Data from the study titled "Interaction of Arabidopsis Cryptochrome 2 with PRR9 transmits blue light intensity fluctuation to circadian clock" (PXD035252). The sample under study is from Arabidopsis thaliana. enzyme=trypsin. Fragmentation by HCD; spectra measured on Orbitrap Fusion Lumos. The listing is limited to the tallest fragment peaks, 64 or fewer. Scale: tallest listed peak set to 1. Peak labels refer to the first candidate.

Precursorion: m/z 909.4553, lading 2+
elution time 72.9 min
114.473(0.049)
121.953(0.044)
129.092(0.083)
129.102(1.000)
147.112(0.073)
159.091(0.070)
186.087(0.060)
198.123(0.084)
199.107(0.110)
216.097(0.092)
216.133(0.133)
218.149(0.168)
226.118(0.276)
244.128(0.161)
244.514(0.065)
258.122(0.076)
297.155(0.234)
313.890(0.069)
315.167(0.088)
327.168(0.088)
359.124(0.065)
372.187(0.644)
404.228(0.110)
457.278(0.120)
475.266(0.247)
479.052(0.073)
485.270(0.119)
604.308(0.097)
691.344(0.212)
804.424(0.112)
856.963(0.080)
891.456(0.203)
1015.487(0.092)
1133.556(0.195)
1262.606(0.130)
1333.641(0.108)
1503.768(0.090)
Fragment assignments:
y1 +K	147.112
y2 +A	218.149
y3 +W	404.228
y4 +A	475.266
y5 +E	604.308
y6 +S	691.344
y7 +L	804.424
y8 +S	891.456
y10 +NQ	1133.556
y11 +E	1262.606
y12 +A	1333.641
b2 +[+57.0215]-VS	244.128
b3 +A	315.167
b4 +G	372.187
b5 +L	485.270
b2-H2O	226.118
b3-H2O	297.155
a1	129.102
a2	216.133
a5	457.278
internal QS	216.097
internal AW	258.122
imm W	159.091
Suggested sequence: [+57.0215]-VSAGLAENQSLSEAWAK
Probability: 0.75
Observed mass: 1816.896 Da